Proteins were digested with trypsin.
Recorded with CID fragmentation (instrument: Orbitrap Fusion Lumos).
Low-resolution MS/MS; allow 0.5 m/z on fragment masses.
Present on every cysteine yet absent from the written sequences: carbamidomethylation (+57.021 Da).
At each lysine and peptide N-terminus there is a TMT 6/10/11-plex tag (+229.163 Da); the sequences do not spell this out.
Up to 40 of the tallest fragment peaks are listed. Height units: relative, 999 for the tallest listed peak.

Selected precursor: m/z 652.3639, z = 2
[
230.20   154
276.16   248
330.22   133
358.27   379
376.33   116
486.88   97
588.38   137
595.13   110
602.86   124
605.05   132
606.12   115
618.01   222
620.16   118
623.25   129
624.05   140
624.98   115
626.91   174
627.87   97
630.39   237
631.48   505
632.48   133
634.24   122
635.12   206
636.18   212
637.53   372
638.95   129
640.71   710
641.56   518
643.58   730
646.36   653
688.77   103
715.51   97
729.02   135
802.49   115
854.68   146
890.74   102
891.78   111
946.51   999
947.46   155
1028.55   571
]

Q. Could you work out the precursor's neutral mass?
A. Neutral mass: 1302.713 Da; formula: (m/z − 1.00728) × 2.

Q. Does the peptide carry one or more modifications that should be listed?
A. None.

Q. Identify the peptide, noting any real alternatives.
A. QPLFSPETR
Certainty: high, 90%

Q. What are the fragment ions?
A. {"y8": 946.51, "precursor-H2O++": 643.58, "b7": 1028.55, "b1": 358.27, "y2": 276.16, "y8 iso1": 947.46, "a1": 330.22, "b5": 802.49, "b4": 715.51}

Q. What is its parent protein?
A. Protein FAM110A (FAM110A, Q9BQ89), residues 74 to 82.

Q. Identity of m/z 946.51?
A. The peak at m/z 946.51 is the ion y8, which here means the last 8 residues (PLFSPETR), charge 1+.

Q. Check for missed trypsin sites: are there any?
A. No.